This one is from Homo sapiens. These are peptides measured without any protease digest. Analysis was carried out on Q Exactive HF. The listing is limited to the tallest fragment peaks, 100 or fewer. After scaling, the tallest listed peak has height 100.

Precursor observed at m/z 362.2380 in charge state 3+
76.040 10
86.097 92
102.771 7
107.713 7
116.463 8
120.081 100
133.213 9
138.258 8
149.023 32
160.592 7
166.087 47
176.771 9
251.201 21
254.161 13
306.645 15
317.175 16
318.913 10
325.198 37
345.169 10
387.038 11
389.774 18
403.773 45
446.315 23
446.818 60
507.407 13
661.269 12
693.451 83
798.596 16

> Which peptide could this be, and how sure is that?
RPALVRLLF (99%)

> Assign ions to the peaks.
mz,ion
120.081,Imm-F
86.097,Imm-L/I
693.451,b6
166.087,y1
403.773,b7(2+)
325.198,b3
254.161,b2